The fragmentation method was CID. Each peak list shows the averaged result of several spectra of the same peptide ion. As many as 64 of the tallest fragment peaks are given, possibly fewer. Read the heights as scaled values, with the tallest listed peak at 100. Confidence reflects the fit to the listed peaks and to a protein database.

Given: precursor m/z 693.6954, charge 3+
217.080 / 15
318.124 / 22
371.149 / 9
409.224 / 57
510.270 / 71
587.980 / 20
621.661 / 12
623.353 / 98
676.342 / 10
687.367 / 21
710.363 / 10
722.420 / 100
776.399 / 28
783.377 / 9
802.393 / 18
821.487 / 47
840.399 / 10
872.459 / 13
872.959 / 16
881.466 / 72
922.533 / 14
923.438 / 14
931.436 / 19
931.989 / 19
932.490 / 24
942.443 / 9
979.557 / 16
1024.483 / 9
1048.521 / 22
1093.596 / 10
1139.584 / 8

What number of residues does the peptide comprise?
19 residues.

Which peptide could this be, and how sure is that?
1) SETPISLEENGTVVLTPHR | very high, 99%

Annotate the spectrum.
409.224 -> y3 +PHR; 510.270 -> y4 +T; 623.353 -> y5 +L; 722.420 -> y6 +V; 821.487 -> y7 +V; 922.533 -> y8 +T; 979.557 -> y9 +G; 1093.596 -> y10 +N; 676.342 -> y12++ +EE; 776.399 -> y14++ +SL; 881.466 -> y16++ +PI; 587.980 -> y16+++; 931.989 -> y17++ +T; 621.661 -> y17+++; 217.080 -> b2 +SE; 318.124 -> b3 +T; 872.459 -> y16-H2O++; 872.959 -> y16-NH3++; 710.363 -> b7-H2O; 932.490 -> y17++ isotope